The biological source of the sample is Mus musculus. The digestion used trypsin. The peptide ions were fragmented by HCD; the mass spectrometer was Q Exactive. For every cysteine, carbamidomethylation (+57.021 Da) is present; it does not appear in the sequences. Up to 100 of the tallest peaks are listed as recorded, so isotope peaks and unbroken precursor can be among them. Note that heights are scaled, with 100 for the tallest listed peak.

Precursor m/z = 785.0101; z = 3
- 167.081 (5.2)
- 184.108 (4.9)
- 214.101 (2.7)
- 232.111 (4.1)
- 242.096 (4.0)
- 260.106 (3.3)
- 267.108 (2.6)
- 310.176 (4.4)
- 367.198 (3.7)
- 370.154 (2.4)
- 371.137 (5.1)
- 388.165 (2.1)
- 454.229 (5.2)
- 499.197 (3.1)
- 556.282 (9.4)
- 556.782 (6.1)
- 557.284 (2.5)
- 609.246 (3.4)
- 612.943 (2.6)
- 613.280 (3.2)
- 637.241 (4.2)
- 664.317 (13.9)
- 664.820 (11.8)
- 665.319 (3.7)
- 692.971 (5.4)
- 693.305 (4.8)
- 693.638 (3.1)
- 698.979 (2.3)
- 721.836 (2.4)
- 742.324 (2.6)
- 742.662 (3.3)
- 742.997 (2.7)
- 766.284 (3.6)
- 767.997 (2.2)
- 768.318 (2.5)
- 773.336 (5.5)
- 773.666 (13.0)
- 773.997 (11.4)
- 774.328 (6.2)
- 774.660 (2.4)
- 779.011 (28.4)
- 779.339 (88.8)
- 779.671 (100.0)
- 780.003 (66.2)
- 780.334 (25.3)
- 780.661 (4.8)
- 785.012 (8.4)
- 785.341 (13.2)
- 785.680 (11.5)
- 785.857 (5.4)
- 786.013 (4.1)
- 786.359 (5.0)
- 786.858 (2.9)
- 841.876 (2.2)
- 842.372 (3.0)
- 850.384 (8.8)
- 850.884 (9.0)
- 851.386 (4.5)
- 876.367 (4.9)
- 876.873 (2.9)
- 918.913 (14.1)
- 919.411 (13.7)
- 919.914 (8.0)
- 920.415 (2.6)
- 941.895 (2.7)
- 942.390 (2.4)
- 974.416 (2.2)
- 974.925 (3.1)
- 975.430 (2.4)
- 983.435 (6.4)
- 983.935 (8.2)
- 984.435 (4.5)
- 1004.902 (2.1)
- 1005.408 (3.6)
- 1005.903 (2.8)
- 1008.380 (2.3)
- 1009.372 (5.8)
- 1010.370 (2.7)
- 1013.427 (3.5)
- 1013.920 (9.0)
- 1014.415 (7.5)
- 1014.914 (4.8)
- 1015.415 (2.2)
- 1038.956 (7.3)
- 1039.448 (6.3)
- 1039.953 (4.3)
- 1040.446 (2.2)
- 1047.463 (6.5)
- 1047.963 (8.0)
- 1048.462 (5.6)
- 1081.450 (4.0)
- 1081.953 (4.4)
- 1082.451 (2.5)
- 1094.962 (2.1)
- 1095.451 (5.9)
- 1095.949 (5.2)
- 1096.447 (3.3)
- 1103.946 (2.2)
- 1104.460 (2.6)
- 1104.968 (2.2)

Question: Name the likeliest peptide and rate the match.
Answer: QMQEHEQDSELREQMSGYK
Reliability: 0.99

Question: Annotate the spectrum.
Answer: y2 at 310.176, y3 at 367.198, y4 at 454.229, y7 at 842.372, y9++ at 556.282, y11++ at 664.317, y12++ at 721.836, y14++ at 850.384, y15++ at 918.913, y16++ at 983.435, y17++ at 1047.463, y18+++ at 742.324, b2 at 260.106, b3 at 388.165, y14-NH3++ at 841.876, y16-NH3++ at 974.925, y17-NH3++ at 1038.956, b2-H2O at 242.096, b3-H2O at 370.154, b3-NH3 at 371.137, b4-H2O at 499.197, b5-NH3 at 637.241, b6-NH3 at 766.284, b8-H2O at 1008.380, b8-NH3 at 1009.372, b14-NH3++ at 876.367, b15-NH3++ at 941.895, b17-H2O++ at 1013.427, b17-NH3++ at 1013.920, b18-H2O++ at 1094.962, b18-NH3++ at 1095.451, a2 at 232.111, p-H2O+++ at 779.011, p-NH3+++ at 779.339, p+++ at 785.012, EH internal at 267.108, y9++ isotope at 556.782, y9++ 2nd isotope at 557.284, y11++ isotope at 664.820, y11++ 2nd isotope at 665.319, y18+++ isotope at 742.662, y18+++ 2nd isotope at 742.997, p-NH3+++ isotope at 779.671, p-NH3+++ 2nd isotope at 780.003, p-NH3+++ 3rd isotope at 780.334, p+++ isotope at 785.341, p+++ 2nd isotope at 785.680, p+++ 3rd isotope at 786.013, y14++ isotope at 850.884, y14++ 2nd isotope at 851.386, b14-NH3++ isotope at 876.873, y15++ isotope at 919.411, y15++ 2nd isotope at 919.914, y15++ 3rd isotope at 920.415, b15-NH3++ isotope at 942.390, y16-NH3++ isotope at 975.430, y16++ isotope at 983.935, y16++ 2nd isotope at 984.435, b8-NH3 isotope at 1010.370, b17-NH3++ isotope at 1014.415, b17-NH3++ 2nd isotope at 1014.914, b17-NH3++ 3rd isotope at 1015.415, y17++ isotope at 1047.963, y17++ 2nd isotope at 1048.462, b18-NH3++ isotope at 1095.949, b18-NH3++ 2nd isotope at 1096.447